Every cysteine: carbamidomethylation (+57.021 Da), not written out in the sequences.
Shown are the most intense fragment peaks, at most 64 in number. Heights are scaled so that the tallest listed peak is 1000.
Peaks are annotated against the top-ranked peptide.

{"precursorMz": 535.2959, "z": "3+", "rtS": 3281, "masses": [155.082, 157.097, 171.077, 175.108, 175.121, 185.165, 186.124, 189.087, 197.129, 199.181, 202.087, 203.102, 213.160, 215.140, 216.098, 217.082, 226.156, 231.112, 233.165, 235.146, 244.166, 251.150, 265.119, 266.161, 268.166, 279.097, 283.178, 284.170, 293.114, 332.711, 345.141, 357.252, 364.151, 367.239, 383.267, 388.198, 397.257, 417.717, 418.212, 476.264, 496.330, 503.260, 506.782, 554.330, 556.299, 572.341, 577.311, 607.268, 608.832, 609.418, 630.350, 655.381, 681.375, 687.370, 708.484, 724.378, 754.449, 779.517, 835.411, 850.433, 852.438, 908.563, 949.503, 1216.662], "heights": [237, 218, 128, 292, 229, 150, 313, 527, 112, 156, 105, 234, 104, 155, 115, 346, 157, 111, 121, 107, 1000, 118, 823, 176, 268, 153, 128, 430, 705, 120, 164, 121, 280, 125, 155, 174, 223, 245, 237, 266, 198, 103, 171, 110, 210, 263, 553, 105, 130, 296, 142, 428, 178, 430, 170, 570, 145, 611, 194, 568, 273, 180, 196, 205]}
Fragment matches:
175.108 a2
203.102 b2
226.156 y2-H2O
244.166 y2
268.166 int(PGI)
283.178 int(GKP)
357.252 y3
554.330 y5-H2O
572.341 y5
608.832 y11^2
655.381 b7
687.370 y6
754.449 b8
850.433 y7
949.503 y8
1216.662 y11
Proposed sequence: TTGKPGIVYDSQLPK
Estimated probability: 0.99
Theoretical neutral mass: 1602.8617 Da; Mass error: +2.6 ppm; Cleavages seen: 8 of 14; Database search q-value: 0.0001

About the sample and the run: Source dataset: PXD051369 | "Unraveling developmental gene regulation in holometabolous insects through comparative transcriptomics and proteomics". Origin (species): Bombyx mori. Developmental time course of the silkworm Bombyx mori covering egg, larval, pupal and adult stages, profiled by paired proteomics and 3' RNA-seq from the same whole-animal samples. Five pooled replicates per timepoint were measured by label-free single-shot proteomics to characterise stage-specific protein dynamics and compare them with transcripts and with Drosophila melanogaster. Conditions of this sample: material: whole animal; time: pupa, day 3 post-pupation; stage: pupa. Enzymatic digestion was performed using trypsin. Peptides were fragmented with HCD and the spectra were recorded on Orbitrap Exploris 480.